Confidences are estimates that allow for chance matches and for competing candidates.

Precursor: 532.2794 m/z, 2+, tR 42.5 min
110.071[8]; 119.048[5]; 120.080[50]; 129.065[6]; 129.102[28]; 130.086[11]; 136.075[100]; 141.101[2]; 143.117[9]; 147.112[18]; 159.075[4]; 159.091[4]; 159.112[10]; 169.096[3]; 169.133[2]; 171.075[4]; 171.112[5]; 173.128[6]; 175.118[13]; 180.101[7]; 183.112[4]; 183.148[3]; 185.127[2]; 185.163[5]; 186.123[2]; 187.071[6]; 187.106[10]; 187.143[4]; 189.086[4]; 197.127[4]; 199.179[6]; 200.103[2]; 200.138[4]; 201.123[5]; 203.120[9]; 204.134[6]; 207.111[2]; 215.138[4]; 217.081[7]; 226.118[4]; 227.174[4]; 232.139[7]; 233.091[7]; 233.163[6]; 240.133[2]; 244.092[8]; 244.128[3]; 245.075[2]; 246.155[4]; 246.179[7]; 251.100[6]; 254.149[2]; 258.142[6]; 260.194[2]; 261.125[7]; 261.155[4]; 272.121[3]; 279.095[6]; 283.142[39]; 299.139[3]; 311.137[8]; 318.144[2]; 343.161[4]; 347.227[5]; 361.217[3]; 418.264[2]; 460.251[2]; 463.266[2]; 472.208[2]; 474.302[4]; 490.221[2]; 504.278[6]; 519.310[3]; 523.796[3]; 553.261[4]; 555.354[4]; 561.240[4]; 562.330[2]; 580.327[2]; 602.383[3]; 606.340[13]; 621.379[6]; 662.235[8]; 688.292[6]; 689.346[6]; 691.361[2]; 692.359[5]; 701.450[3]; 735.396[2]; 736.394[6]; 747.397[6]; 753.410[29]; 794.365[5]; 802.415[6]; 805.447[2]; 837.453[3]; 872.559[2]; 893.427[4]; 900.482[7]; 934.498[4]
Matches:
* YFFSTATVK | 99%
Modified residues: none; Chemical formula: C52H74N10O14; Theoretical neutral mass: 1062.5386 Da; Error: +5.3 ppm; Explained intensity: 47%; Bond coverage: 8 of 8; Organism: Phaeodactylum tricornutum; Precursor neutral mass: 1062.544 Da; Order not fixed by the main ion series: none
Identified fragments:
imm(F): 120.08
y1-H2O: 129.10
y1-NH3: 130.09
imm(Y): 136.08
y1: 147.11
int ST-H2O: 171.08
int ST: 189.09
y4-NH3++: 201.12
y2: 246.18
a2: 283.14
b2: 311.14
y3: 347.23
y4: 418.26
y5: 519.31
y6: 606.34
y7-H2O: 735.40
y7: 753.41
y8: 900.48

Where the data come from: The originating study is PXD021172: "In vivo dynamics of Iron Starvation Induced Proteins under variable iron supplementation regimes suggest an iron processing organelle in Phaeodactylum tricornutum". The sample originates from Phaeodactylum tricornutum. Peptides were generated by digestion with trypsin. Tandem mass spectra were obtained on Q Exactive Plus.